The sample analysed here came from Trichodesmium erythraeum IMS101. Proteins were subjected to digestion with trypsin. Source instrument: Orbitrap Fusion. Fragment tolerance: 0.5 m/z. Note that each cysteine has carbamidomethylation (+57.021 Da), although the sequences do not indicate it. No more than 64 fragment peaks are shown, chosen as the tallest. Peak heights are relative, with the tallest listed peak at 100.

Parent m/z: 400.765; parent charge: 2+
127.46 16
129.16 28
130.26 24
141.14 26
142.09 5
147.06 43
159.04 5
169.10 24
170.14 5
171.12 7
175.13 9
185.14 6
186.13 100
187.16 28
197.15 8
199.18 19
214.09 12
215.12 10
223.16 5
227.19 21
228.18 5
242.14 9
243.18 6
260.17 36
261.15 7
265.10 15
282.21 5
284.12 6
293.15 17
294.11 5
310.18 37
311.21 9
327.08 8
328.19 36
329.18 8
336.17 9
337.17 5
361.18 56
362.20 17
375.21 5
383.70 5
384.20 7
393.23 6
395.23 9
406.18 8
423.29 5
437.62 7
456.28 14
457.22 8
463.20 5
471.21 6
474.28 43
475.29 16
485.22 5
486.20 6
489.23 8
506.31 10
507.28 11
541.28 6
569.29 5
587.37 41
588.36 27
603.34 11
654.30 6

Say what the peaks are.
147.06 = y1, 260.17 = y2, 361.18 = y3, 474.28 = y4, 587.37 = y5, 214.09 = b2, 327.08 = b3, 541.28 = b5, 654.30 = b6, 129.16 = y1-H2O, 242.14 = y2-H2O, 456.28 = y4-H2O, 569.29 = y5-H2O, 310.18 = b3-NH3, 423.29 = b4-NH3, 186.13 = a2, 362.20 = y3 iso1, 475.29 = y4 iso1

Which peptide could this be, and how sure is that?
1. NVLLTLK, probability 99%

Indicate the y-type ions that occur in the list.
y1, y2, y3, y4 and y5.

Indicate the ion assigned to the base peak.
m/z 186.13 is due to a2, that is, the first 2 residues (NV), charge 1+, minus CO.

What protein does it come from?
Pyruvate/2-oxoglutarate dehydrogenase complex,dihydrolipoamide dehydrogenase (E3) component (Tery_2251, Q112U4), residues 126 to 132.

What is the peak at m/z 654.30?
m/z 654.30 represents b6, namely the first 6 residues (NVLLTL), charge 1+.